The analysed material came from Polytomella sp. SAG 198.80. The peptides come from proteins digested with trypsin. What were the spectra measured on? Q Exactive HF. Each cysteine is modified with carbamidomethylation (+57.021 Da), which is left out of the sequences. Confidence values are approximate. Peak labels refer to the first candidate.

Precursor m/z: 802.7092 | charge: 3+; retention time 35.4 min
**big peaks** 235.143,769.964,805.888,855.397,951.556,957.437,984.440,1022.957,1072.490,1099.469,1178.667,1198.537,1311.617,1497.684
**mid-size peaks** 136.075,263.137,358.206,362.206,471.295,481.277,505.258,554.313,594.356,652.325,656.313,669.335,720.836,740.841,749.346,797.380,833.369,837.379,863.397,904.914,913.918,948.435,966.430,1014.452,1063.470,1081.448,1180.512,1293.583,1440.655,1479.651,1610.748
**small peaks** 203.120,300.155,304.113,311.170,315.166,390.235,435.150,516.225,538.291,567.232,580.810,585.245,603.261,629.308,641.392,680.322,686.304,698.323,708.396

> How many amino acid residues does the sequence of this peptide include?
21 residues.

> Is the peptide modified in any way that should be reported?
Modifications to report: none.

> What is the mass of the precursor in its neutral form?
Mass (neutral) 2405.106 Da, computed as (m/z − 1.00728) × 3.

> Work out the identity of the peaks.
mz,ion
554.313,y4
669.335,y5 +D
855.397,y7 +GE
984.440,y8 +E
1099.469,y9 +D
1198.537,y10 +V
1311.617,y11 +L
656.313,y11++
1440.655,y12 +E
720.836,y12++
1497.684,y13 +G
749.346,y13++
1610.748,y14 +L
805.888,y14++
863.397,y15++ +D
913.918,y16++ +T
957.437,y17++ +S
1022.957,y18++ +M
1072.490,y19++ +V
263.137,b2 +YV
362.206,b3 +V
837.379,y7-H2O
966.430,y8-H2O
1081.448,y9-H2O
1180.512,y10-H2O
1479.651,y13-H2O
740.841,y13-NH3++
797.380,y14-NH3++
904.914,y16-H2O++
1014.452,y18-NH3++
1063.470,y19-H2O++
948.435,b9-H2O
235.143,a2
300.155,internal LGE
304.113,internal STD
435.150,internal MSTD
136.075,immonium Y

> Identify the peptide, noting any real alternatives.
YVVMSTDLGELVDEGEDNRHK
Conf.: 0.99

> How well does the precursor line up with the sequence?
Using the theoretical m/z of 802.7129, one obtains an error of -4.6 ppm.

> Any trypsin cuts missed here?
1 altogether: after R19.

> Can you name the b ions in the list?
b2 and b3.